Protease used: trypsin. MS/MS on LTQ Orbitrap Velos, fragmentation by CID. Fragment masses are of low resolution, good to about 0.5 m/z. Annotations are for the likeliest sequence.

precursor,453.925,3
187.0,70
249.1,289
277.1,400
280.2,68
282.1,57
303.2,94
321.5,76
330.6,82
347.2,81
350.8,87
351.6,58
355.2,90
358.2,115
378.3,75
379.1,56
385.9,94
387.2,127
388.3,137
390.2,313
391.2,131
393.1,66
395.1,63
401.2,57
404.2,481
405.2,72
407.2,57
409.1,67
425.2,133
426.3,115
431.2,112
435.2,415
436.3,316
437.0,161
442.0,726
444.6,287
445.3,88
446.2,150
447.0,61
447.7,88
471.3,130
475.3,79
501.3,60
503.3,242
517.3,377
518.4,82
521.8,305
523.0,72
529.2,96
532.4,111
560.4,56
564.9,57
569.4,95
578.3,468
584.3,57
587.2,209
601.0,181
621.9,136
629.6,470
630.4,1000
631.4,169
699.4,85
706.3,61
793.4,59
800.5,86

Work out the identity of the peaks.
y3 +AGR 303.2, y4 +Q 431.2, y5 +T 532.4, y6²⁺ +Q 330.6, y7²⁺ +L 387.2, b2 +VS 187.0, b4 +IT 401.2, b7²⁺ +SVL 350.8, b10²⁺ +QTQ 529.2, b11²⁺ +A 564.9, b3-H2O 282.1, b6-H2O 569.4, b12-H2O²⁺ 584.3, b6 or y11²⁺ 587.2

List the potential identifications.
VSITSVLQTQAGR
Match probability: 0.99